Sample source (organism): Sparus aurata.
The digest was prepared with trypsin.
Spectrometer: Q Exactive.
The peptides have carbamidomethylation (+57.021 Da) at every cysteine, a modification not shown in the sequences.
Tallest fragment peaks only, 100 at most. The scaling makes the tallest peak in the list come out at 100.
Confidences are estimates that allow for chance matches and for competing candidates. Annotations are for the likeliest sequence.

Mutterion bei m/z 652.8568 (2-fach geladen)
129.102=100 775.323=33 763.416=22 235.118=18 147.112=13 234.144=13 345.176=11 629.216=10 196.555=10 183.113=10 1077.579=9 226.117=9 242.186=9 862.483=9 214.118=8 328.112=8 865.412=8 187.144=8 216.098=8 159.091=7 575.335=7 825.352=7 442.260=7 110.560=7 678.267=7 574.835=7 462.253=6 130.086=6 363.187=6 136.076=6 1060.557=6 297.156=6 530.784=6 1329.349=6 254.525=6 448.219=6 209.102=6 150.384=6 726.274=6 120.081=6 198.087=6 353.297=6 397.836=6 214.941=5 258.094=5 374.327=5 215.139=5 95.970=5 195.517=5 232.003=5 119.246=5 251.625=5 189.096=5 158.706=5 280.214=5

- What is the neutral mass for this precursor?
  1303.699 Da, from (m/z − 1.00728) × 2.

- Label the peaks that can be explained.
  y1 +K	147.112
y2 +S	234.144
y3 +E	363.187
y4 +V	462.253
y5 +L	575.335
y7 +TS	763.416
y8 +V	862.483
y10 +NT	1077.579
y1-H2O	129.102
y1-NH3	130.086
y3-H2O	345.176
y10-NH3	1060.557
y10-NH3++	530.784

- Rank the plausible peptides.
  * AGVNTVTSLVESK | 99%

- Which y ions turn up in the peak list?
  y1, y2, y3, y4, y5, y7, y8 and y10.

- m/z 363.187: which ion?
  The peak at m/z 363.187 is assigned to y3, which represents the last 3 residues (ESK), charge 1+.